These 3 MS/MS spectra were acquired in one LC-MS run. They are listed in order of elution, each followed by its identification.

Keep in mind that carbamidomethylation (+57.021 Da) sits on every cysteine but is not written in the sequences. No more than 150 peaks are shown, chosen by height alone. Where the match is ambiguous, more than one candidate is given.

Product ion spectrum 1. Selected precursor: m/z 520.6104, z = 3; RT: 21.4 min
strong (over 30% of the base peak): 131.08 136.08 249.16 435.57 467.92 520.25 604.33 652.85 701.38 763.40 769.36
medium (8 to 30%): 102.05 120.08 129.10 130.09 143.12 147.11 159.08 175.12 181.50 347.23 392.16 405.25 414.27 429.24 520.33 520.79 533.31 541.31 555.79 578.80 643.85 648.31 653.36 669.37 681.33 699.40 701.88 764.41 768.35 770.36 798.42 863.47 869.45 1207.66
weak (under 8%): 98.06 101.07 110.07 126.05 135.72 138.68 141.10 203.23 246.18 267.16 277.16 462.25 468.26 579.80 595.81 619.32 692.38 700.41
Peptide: SAPPPLQAEQGHTVK
Estimated probability: 0.99
Not ruled out: none in contention
Precursor mass error: -0.6 ppm
Cleavages seen: 11 of 14
What each peak is: immonium Q at 101.07, immonium E at 102.05, immonium H at 110.07, y1-H2O at 129.10, y1-NH3 at 130.09, a2 at 131.08, y1 at 147.11, b2 at 159.08, y2 at 246.18, y3 at 347.23, PPPL internal at 405.25, y12^3 at 435.57, y13^3 at 467.92, y13^3 13C at 468.26, PPPLQ internal at 533.31, y5 at 541.31, y10^2 at 555.79, y11-NH3^2 at 595.81, y11^2 at 604.33, y12-H2O^2 at 643.85, y12^2 at 652.85, y12^2 13C at 653.36, y6 at 669.37, y13-H2O^2 at 692.38, y13^2 at 701.38, y13^2 13C at 701.88, y7 at 798.42, y8 at 869.45, y11 at 1207.66

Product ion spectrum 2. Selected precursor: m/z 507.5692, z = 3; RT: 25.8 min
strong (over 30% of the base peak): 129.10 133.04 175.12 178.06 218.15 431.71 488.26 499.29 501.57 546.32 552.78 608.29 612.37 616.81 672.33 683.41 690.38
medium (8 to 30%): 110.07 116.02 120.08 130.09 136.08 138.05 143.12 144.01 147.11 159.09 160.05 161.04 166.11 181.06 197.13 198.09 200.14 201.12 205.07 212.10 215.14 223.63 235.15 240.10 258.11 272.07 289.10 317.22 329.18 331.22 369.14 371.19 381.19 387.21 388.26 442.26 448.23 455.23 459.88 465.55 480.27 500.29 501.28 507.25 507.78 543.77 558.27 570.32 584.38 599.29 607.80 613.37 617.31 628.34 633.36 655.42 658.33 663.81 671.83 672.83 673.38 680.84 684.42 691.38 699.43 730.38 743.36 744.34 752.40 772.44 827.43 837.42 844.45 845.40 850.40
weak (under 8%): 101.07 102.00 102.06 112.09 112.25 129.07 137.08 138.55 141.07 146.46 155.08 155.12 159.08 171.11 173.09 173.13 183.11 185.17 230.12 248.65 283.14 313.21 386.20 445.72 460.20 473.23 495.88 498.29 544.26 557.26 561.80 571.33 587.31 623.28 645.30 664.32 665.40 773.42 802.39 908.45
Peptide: CQQEITWEDRR
Estimated probability: 0.99
Not ruled out: none in contention
Precursor mass error: +1.3 ppm
Cleavages seen: 9 of 10
What each peak is: immonium Q at 101.07, immonium E at 102.06, immonium R-NH3 at 112.09, a1 at 133.04, immonium W at 159.09, y2^2 at 166.11, y1 at 175.12, y3^2 at 223.63, b2-NH3 at 272.07, b2 at 289.10, y2-H2O at 313.21, y2 at 331.22, QEI internal at 371.19, y5^2 at 381.19, y6^2 at 431.71, y7^2 at 488.26, parent-H2O^3 at 501.57, y8-H2O^2 at 543.77, y8-NH3^2 at 544.26, y8^2 at 552.78, y4-NH3 at 558.27, y9-H2O^2 at 607.80, y9-NH3^2 at 608.29, y9^2 at 616.81, y9^2 13C at 617.31, y10-H2O^2 at 671.83, y10-NH3^2 at 672.33, y10-NH3^2 13C at 672.83, y10^2 at 680.84, y5-H2O at 743.36, y5-NH3 at 744.34, y6-NH3 at 845.40

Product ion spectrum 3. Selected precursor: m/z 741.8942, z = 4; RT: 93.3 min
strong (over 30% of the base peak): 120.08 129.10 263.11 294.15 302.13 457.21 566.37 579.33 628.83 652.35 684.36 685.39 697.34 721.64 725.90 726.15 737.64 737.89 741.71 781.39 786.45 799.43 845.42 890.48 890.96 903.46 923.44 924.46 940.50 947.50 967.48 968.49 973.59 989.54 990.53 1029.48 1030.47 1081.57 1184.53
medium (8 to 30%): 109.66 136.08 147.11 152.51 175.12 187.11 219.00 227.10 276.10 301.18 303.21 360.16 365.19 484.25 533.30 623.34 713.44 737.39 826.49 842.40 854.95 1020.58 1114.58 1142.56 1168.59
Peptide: KQDKPIM(+15.99)QSIALLDSLDKNINAFAM(+15.99)K
Estimated probability: 0.90
Not ruled out: none in contention
Precursor mass error: +0.6 ppm
Cleavages seen: 11 of 25
What each peak is: b2-H2O^2 at 120.08, y1-H2O at 129.10, y1 at 147.11, y2 at 294.15, y3 at 365.19, b8-H2O^2 at 484.25, b14^3 at 533.30, b5-H2O at 579.33, b11^2 at 628.83, y12^2 at 684.36, b12^2 at 685.39, y6 at 697.34, parent-CH4SO^4 at 725.90, parent-CH4SO^4 13C at 726.15, parent-H2O^4 at 737.39, parent-NH3^4 at 737.64, parent-NH3^4 13C at 737.89, b14^2 at 799.43, y15^2 at 854.95, y16^2 at 890.48, y24^3 at 903.46, y8 at 924.46, b8-NH3 at 968.49, y18^2 at 990.53, b10-NH3 at 1168.59

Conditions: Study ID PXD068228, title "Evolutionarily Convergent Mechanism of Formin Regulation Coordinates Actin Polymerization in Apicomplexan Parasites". The material is from Toxoplasma gondii ME49. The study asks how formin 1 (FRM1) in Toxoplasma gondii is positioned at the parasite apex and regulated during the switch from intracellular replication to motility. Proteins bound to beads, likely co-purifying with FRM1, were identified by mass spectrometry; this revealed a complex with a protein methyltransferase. Conditions of this sample: strain: ME49; extract: in-gel tryptic digest. Peptides were generated by digestion with trypsin. Mass spectrometer used: Orbitrap Eclipse.